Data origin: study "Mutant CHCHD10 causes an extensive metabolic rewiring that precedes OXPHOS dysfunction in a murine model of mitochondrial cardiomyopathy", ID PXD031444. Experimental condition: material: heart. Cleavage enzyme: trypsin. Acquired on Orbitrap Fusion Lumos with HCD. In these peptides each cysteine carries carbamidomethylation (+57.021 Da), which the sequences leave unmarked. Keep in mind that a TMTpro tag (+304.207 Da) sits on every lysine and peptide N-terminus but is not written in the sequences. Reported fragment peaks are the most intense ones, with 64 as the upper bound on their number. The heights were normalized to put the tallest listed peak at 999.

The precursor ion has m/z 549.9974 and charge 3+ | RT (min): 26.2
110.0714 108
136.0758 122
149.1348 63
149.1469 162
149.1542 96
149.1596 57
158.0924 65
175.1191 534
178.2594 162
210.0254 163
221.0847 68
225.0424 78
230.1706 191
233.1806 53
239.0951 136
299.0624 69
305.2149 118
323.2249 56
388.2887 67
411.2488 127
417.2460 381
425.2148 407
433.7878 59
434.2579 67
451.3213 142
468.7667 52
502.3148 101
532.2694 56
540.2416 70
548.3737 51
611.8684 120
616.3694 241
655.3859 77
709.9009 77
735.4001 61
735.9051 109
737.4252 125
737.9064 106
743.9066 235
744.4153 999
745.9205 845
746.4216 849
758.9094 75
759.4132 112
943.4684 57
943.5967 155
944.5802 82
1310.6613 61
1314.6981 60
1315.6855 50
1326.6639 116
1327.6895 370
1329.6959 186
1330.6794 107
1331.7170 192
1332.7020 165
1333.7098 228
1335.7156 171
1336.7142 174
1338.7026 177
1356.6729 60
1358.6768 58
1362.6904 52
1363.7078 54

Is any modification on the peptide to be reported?
The answer is no.

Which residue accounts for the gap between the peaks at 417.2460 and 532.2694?
With a residue mass of 115.0269, aspartate (D) matches the gap of 115.0234.

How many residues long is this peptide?
Number of residues: 8.

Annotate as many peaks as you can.
  110.07 Imm-H
  158.09 y1-NH3
  175.12 y1
  305.21 intact tag
  417.25 y3
  433.79 b2++
  434.26 b1
  502.31 b3++
  532.27 y4
  616.37 b5++
  737.43 b7++

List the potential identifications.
{"EKHLDLER": "confident, 99%"}

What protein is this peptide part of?
Adenosine kinase (Adk, P55264), residues 163 to 170.

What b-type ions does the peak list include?
b1, b2, b3, b5 and b7.

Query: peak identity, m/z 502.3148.
The peak at m/z 502.3148 is assigned to b3++, which represents the first 3 residues (EKH), charge 2+.

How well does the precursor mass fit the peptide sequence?
Expected m/z 549.9940; deviation +6.2 ppm.